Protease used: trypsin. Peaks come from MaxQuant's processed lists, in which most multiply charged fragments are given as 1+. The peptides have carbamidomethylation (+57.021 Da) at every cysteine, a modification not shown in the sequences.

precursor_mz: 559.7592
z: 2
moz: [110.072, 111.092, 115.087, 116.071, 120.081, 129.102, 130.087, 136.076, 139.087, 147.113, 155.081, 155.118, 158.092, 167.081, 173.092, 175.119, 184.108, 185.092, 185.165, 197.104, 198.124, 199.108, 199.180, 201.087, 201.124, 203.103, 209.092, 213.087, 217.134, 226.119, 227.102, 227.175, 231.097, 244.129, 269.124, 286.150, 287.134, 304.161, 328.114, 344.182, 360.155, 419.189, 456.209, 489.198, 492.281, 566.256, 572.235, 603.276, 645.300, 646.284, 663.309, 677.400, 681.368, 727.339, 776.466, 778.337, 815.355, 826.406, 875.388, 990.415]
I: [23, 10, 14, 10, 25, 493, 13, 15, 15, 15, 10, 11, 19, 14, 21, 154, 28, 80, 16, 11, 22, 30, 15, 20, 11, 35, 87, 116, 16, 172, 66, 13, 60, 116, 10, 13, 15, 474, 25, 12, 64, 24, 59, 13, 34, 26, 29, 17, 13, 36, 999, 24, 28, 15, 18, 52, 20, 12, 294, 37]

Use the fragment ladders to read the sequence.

The precursor at m/z 559.7592, charge 2+, has a neutral mass of 1117.504 Da.

y series, read from the C-terminus, starting from water plus a proton (19.018):
y1 175.119: +156.101 = R
y2 304.161: +129.042 = E
y3 419.189: +115.028 = D
y4 566.256: +147.067 = F
y5 663.309: +97.053 = P
y6 778.337: +115.028 = D
y7 875.388: +97.051 = P
y8 990.415: +115.027 = D
Gap from the last y ion to MH+: 128.10 = K

Stepping through the b ions from the N-terminus, beginning from a proton (1.007):
b2 244.129: +243.122 = perhaps D + K, or R + S (order unknown)
b4 456.209: +212.080 = perhaps D + P (order unknown)
b(n) 815.355: +359.146 = a gap, not read here
MH+ - H2O - last b ion: 285.15 = perhaps E + R, or V + W (order unknown)

The spectrum is assigned to KDPDPFDER, calculated mass 1117.504 Da.

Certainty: confident
Identified fragments: 120.081 = immonium F; 158.092 = y1-NH3; 175.119 = y1; 185.092 = internal-DP-CO; 213.087 = internal-DP; 226.119 = b2-H2O; 227.102 = b2-NH3; 244.129 = b2; 286.150 = y2-H2O; 287.134 = y2-NH3; 304.161 = y2; 328.114 = internal-DPD; 360.155 = internal-DPF; 419.189 = y3; 456.209 = b4; 489.198 = internal-PFDE; 566.256 = y4; 572.235 = internal-PDPFD; 645.300 = y5-H2O; 646.284 = y5-NH3; 663.309 = y5; 778.337 = y6; 815.355 = b7; 875.388 = y7; 990.415 = y8